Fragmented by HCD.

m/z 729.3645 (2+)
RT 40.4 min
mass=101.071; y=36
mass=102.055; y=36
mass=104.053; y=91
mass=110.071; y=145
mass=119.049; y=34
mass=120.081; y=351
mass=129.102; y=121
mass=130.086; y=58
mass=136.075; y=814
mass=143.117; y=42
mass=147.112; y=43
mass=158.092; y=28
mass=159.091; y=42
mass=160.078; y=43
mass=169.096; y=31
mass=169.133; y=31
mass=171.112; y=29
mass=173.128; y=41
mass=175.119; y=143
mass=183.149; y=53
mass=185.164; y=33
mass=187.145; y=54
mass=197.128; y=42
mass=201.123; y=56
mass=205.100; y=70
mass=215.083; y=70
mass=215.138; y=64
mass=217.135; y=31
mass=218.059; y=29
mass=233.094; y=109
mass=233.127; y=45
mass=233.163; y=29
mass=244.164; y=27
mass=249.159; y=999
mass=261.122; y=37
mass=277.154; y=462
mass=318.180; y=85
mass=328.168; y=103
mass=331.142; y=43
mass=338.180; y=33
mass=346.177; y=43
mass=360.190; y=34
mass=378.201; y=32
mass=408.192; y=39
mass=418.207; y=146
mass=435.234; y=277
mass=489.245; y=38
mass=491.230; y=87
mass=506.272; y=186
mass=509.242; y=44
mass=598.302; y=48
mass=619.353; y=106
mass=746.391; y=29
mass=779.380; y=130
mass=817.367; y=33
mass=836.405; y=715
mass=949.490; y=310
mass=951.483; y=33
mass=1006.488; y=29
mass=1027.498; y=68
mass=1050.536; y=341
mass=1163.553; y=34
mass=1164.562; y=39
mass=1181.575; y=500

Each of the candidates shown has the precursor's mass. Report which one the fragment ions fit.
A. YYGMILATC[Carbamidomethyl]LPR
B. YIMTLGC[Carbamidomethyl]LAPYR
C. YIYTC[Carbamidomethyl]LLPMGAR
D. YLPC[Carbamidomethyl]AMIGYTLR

B: YIMTLGC[Carbamidomethyl]LAPYR. For the b and y ions, the match counts are 1 for A, 13 for B, 3 for C and 3 for D.

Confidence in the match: 99%
Fragment assignments: 104.053 (imm M) | 136.075 (imm Y) | 143.117 (LG-CO internal) | 158.092 (y(1)-NH3) | 169.096 (AP internal) | 171.112 (LG internal) | 175.119 (y(1)) | 187.145 (TL-CO internal) | 197.128 (TL-H2O internal) | 205.100 (MT-CO internal) | 215.083 (MT-H2O internal) | 215.138 (TL internal) | 218.059 (GC[Carbamidomethyl] internal) | 233.094 (MT internal) | 233.127 (PY-CO internal) | 249.159 (a(2)) | 261.122 (PY internal) | 277.154 (b(2)) | 328.168 (IMT-H2O internal) | 331.142 (LGC[Carbamidomethyl] internal) | 338.180 (y(2)) | 346.177 (IMT internal) | 408.192 (b(3)) | 418.207 (y(3)-NH3) | 435.234 (y(3)) | 489.245 (y(4)-NH3) | 491.230 (b(4)-H2O) | 506.272 (y(4)) | 509.242 (b(4)) | 619.353 (y(5)) | 779.380 (y(6)) | 836.405 (y(7)) | 949.490 (y(8)) | 1050.536 (y(9)) | 1181.575 (y(10))